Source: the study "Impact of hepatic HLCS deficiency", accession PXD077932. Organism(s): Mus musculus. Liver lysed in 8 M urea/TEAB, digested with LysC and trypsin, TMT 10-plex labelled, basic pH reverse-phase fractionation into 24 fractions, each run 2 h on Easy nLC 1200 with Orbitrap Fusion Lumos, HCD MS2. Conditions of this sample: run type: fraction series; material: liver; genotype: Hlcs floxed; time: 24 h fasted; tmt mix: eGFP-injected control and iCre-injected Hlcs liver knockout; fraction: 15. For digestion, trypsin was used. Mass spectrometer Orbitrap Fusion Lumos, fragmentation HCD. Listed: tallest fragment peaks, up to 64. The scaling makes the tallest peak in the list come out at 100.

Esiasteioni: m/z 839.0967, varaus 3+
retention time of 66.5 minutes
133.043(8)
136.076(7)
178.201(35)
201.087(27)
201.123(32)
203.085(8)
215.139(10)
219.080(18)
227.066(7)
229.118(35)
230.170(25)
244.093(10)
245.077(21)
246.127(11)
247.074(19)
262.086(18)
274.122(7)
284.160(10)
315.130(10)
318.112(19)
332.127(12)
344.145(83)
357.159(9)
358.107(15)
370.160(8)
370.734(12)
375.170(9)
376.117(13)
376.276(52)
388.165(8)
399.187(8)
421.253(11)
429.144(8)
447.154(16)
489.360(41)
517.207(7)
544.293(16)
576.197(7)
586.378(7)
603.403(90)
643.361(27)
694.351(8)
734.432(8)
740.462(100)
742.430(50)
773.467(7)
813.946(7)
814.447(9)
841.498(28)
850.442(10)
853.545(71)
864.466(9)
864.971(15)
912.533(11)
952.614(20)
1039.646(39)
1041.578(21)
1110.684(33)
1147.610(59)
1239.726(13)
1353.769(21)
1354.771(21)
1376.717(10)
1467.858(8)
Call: VEDMAELTC[+57.0215]LNEASVLHNLK[+229.1629]
ID confidence: 0.99
Close rivals: none in contention
PTMs: carbamidomethylation on C9 and a TMT 6/10/11-plex tag on K20; Monoisotopic mass: 2514.2661 Da; Explained intensity: 74%; Backbone bonds with an ion: 14 of 19; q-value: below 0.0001; Measured neutral mass: 2514.268 Da; Order not fixed by the main ion series: V1-E2, M4-L7, C9-L10
Peak identities:
133.043(8) immonium C(cam)
136.076(7) unknown
178.201(35) unknown
201.087(27) internal AE
201.123(32) a2
203.085(8) internal MA
215.139(10) internal LT
219.080(18) internal DM-CO
227.066(7) internal ED-H2O
229.118(35) b2
230.170(25) tag ion
244.093(10) internal NE
245.077(21) internal ED
246.127(11) internal C[+57.0215]L-CO
247.074(19) internal DM
262.086(18) internal TC[+57.0215]
274.122(7) internal C[+57.0215]L
284.160(10) unknown
315.130(10) internal NEA
318.112(19) internal DMA
332.127(12) internal MAE
344.145(83) b3
357.159(9) internal LTC[+57.0215]-H2O
358.107(15) internal EDM-H2O
370.160(8) unknown
370.734(12) y4 2+
375.170(9) internal LTC[+57.0215]
376.117(13) internal EDM
376.276(52) y1
388.165(8) internal C[+57.0215]LN
399.187(8) unknown
421.253(11) unknown
429.144(8) unknown
447.154(16) internal EDMA
489.360(41) y2
517.207(7) internal C[+57.0215]LNE
544.293(16) unknown
576.197(7) unknown
586.378(7) y3-NH3
603.403(90) y3
643.361(27) unknown
694.351(8) unknown
734.432(8) unknown
740.462(100) y4
742.430(50) unknown
773.467(7) unknown
813.946(7) y12 2+
814.447(9) y12 2+ 13C
841.498(28) unknown
850.442(10) unknown
853.545(71) y5
864.466(9) y13 2+
864.971(15) y13 2+ 13C
912.533(11) unknown
952.614(20) y6
1039.646(39) y7
1041.578(21) unknown
1110.684(33) y8
1147.610(59) unknown
1239.726(13) y9
1353.769(21) y10
1354.771(21) y10 13C
1376.717(10) unknown
1467.858(8) unknown